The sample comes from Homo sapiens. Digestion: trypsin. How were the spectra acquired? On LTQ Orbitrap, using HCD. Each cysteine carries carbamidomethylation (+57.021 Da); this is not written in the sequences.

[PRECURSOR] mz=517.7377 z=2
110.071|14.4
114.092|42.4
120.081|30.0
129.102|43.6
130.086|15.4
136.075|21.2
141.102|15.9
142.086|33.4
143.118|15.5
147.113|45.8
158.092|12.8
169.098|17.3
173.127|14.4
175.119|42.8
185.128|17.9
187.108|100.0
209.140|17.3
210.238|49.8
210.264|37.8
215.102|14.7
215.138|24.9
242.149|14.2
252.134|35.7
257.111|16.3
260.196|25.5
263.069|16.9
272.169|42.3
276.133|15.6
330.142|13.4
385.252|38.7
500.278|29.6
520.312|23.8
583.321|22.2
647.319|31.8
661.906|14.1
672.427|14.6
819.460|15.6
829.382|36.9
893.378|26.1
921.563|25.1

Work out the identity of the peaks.
175.119 y1 +R
272.169 y2 +P
385.252 y3 +L
500.278 y4 +D
893.378 y7 +DMM[+15.9949]
142.086 b1 +[+42.0106]-V
257.111 b2 +D
158.092 y1-NH3
829.382 y7-CH4SO
114.092 a1

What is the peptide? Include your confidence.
{"[+42.0106]-VDMM[+15.9949]DLPR": "95%"}

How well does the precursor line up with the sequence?
The error is +3.5 ppm, given a calculated m/z of 517.7359.

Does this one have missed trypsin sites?
Zero.

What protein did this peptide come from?
Replication protein A 14 kDa subunit (RPA3, P35244), residues 2 to 9.

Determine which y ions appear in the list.
y1, y2, y3, y4 and y7.